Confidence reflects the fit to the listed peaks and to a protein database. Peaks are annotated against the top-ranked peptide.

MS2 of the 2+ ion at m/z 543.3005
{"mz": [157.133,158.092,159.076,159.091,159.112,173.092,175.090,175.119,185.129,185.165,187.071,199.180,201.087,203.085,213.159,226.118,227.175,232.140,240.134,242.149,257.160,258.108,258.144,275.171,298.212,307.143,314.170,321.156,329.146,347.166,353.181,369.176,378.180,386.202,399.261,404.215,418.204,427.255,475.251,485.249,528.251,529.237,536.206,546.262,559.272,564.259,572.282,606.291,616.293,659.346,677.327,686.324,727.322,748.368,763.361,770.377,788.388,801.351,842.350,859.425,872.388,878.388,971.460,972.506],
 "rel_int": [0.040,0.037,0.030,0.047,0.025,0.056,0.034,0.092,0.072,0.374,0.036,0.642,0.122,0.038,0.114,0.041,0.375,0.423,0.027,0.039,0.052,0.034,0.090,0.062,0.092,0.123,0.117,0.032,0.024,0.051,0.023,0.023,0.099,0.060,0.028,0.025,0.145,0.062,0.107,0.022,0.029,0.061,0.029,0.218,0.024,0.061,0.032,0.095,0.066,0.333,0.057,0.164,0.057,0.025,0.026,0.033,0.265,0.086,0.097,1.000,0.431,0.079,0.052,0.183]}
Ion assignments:
y1+: 175.119
y2+: 232.140
y3+: 347.166
y4+: 418.204
y5+: 546.262
y6+: 659.346
y7+: 788.388
y8+: 859.425
y9+: 972.506
b2+: 227.175
b3+: 298.212
b4+: 427.255
y1-NH3+: 158.092
y5-H2O+: 528.251
y5-NH3+: 529.237
y7-H2O+: 770.377
a2+: 199.180
a4+: 399.261
internal LA-CO: 157.133
internal AD-CO: 159.076
internal AE-CO: 173.092
internal LA: 185.129
internal AD: 187.071
internal AE: 201.087
internal LQ: 242.149
internal LAE: 314.170
First choice: ILAELQADGR 0.99
Mods: none
Molecular formula: C46H80N14O16
Bonds covered: 9 of 9
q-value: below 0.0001
Organism: Ruegeria pomeroyi
Precursor neutral mass: 1084.586 Da
Likely interfering peptide: LVADNSFYR/2 at m/z 542.77, with b2+ 213.159, y3+ 485.249, y4+ 572.282, y5+ 686.324, y6+ 801.351, y7+ 872.388, y8+ 971.460

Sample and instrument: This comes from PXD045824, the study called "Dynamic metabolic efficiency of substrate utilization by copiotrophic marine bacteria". The study's record names Alteromonas macleodii and Ruegeria pomeroyi DSS-3. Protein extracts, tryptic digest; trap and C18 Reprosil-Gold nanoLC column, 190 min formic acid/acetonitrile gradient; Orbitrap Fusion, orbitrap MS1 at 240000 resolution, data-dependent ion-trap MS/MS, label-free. Sample conditions: strain: DSS-3; material: cells; medium: acetate. The digest was prepared with trypsin. Acquisition instrument: Orbitrap Fusion.